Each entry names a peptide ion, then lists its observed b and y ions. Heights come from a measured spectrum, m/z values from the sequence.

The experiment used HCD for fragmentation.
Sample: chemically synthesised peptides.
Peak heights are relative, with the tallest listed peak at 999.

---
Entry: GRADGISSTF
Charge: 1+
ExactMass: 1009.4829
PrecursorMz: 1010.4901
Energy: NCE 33
productMz: [214.130, 285.167, 354.166, 400.194, 457.215, 657.331, 744.363, 845.411]
I: [60, 30, 30, 999, 70, 40, 40, 70]
ion: ["b2", "b3", "y3", "b4", "b5", "b7", "b8", "b9"]

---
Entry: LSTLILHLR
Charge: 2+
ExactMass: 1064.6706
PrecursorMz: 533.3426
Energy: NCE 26
productMz: [175.119, 201.123, 269.677, 288.203, 302.171, 326.219, 382.761, 415.255, 425.262, 433.285, 476.801, 528.339, 538.346, 641.423, 651.430, 764.514, 778.482, 865.562, 891.566, 952.594]
I: [100, 200, 20, 140, 190, 80, 170, 250, 490, 769, 589, 150, 999, 30, 849, 330, 50, 400, 30, 220]
ion: ["y1", "b2", "y4++", "y2", "b3", "y5++", "y6++", "b4", "y3", "y7++", "y8++", "b5", "y4", "b6", "y5", "y6", "b7", "y7", "b8", "y8"]

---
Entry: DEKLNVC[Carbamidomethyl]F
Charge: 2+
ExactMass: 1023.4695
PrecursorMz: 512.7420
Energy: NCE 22
productMz: [166.086, 245.077, 326.117, 350.187, 373.172, 425.185, 430.203, 486.256, 539.228, 600.299, 652.312, 699.367, 780.407, 859.398]
I: [729, 170, 839, 140, 40, 100, 220, 90, 40, 230, 50, 999, 250, 729]
ion: ["y1", "b2", "y2", "b6++", "b3", "y3", "b7++", "b4", "y4", "b5", "y5", "b6", "y6", "b7"]

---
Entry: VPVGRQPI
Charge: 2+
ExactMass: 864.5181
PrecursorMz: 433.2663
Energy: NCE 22
productMz: [132.102, 197.128, 229.155, 296.197, 335.206, 383.732, 570.336, 637.378, 669.404, 766.457]
I: [10, 100, 30, 30, 30, 999, 140, 30, 200, 80]
ion: ["y1", "b2", "y2", "b3", "y6++", "y7++", "y5", "b6", "y6", "y7"]

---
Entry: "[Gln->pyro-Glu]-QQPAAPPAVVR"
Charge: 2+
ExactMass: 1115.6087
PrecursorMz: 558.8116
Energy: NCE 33
productMz: [175.119, 240.098, 271.176, 274.187, 319.703, 337.151, 355.221, 373.256, 408.188, 439.266, 444.293, 479.225, 541.346, 638.398, 709.436, 780.473, 877.525]
I: [40, 90, 40, 20, 240, 270, 10, 10, 230, 100, 10, 20, 130, 999, 220, 120, 110]
ion: ["y1", "b2", "y5++", "y2", "y6++", "b3", "y7++", "y3", "b4", "y9++", "y4", "b5", "y5", "y6", "y7", "y8", "y9"]

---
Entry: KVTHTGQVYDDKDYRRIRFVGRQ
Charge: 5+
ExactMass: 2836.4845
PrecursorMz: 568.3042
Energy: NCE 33
productMz: [147.076, 228.171, 233.642, 303.672, 312.677, 329.218, 376.706, 426.240, 450.934, 459.267, 466.277, 489.276, 531.974, 570.317, 608.659, 622.799, 663.013, 675.897, 696.036, 738.722, 752.405, 757.730, 791.412]
I: [350, 20, 40, 50, 70, 20, 90, 30, 999, 30, 120, 80, 420, 280, 170, 30, 440, 60, 310, 90, 230, 160, 140]
ion: ["y1", "b2", "b4++", "y5++", "b6++", "b3", "b7++", "b8++", "y10+++", "y4", "b4", "y11+++", "y12+++", "y13+++", "y14+++", "b11++", "y15+++", "y10++", "y16+++", "y17+++", "b7", "y18+++", "y19+++"]

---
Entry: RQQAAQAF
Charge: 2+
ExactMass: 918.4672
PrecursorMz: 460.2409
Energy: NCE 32
productMz: [166.086, 237.123, 242.635, 278.154, 285.167, 342.183, 377.701, 413.226, 484.263, 555.300, 683.358, 754.395]
I: [979, 290, 240, 180, 60, 30, 70, 220, 460, 799, 999, 330]
ion: ["y1", "y2", "b4++", "b5++", "b2", "b6++", "b7++", "b3", "b4", "b5", "b6", "b7"]

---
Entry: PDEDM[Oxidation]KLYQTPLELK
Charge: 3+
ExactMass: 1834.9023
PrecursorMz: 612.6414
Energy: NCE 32
productMz: [147.113, 213.087, 260.197, 300.192, 342.130, 350.716, 366.647, 389.239, 457.157, 502.324, 504.721, 599.376, 604.192, 619.274, 700.424, 732.287, 828.483, 845.371, 991.546, 1008.434, 1136.493]
I: [130, 60, 210, 130, 30, 30, 280, 130, 50, 80, 30, 819, 70, 40, 519, 839, 400, 999, 200, 210, 60]
ion: ["y1", "b2", "y2", "y5++", "b3", "y6++", "b6++", "y3", "b4", "y4", "b8++", "y5", "b5", "b10++", "y6", "b6", "y7", "b7", "y8", "b8", "b9"]

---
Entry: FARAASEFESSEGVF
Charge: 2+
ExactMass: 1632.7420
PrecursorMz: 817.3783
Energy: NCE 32
productMz: [166.086, 219.113, 265.155, 322.176, 367.185, 375.214, 440.719, 446.251, 451.219, 505.241, 517.288, 538.251, 548.757, 592.273, 604.320, 625.283, 656.794, 685.305, 733.363, 880.431, 1009.474, 1096.506, 1183.538, 1312.580, 1369.602, 1468.670]
I: [490, 30, 180, 30, 40, 110, 150, 60, 20, 400, 210, 20, 120, 40, 130, 10, 20, 60, 679, 509, 939, 410, 210, 330, 999, 60]
ion: ["y1", "b2", "y2", "y3", "b7++", "b3", "b8++", "b4", "y4", "b9++", "b5", "y5", "b10++", "b11++", "b6", "y6", "b12++", "b13++", "b7", "b8", "b9", "b10", "b11", "b12", "b13", "b14"]

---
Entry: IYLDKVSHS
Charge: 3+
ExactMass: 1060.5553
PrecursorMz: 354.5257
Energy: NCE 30
productMz: [106.050, 243.109, 277.155, 279.156, 330.141, 336.669, 393.211, 429.209, 474.743, 557.304, 672.331, 785.415]
I: [110, 829, 330, 200, 749, 230, 400, 400, 280, 360, 999, 280]
ion: ["y1", "y2", "b2", "y5++", "y3", "y6++", "y7++", "y4", "y8++", "y5", "y6", "y7"]

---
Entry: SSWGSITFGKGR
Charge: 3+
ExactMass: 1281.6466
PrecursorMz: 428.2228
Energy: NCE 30
productMz: [175.071, 175.119, 209.132, 232.140, 282.666, 333.190, 360.235, 389.732, 417.257, 433.248, 461.759, 554.799, 564.325, 598.315, 665.373, 778.457, 865.489, 922.510]
I: [300, 70, 40, 120, 100, 310, 60, 140, 629, 190, 989, 200, 629, 40, 999, 170, 130, 330]
ion: ["b2", "y1", "y4++", "y2", "y5++", "y6++", "y3", "y7++", "y4", "y8++", "y9++", "y10++", "y5", "y11++", "y6", "y7", "y8", "y9"]

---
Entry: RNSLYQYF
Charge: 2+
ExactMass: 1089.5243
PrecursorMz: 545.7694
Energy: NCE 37
productMz: [166.086, 236.137, 271.151, 329.150, 358.183, 471.267, 634.331, 762.389, 925.453]
I: [595, 21, 42, 234, 149, 786, 786, 999, 85]
ion: ["y1", "b4++", "b2", "y2", "b3", "b4", "b5", "b6", "b7"]

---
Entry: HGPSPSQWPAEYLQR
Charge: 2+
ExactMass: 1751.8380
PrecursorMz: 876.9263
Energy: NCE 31
productMz: [175.119, 195.088, 303.178, 379.172, 416.262, 523.246, 579.325, 587.767, 687.844, 691.316, 708.367, 731.360, 779.405, 779.886, 808.397, 876.457, 1045.485, 1062.537, 1174.528, 1190.595, 1277.627, 1374.680, 1461.712, 1558.765, 1615.786]
I: [160, 529, 60, 150, 20, 20, 200, 20, 220, 80, 20, 30, 50, 140, 160, 999, 20, 340, 90, 80, 100, 330, 100, 180, 130]
ion: ["y1", "b2", "y2", "b4", "y3", "b10++", "y4", "b11++", "y11++", "b7", "y5", "y12++", "y6", "y13++", "y14++", "y7", "b10", "y8", "b11", "y9", "y10", "y11", "y12", "y13", "y14"]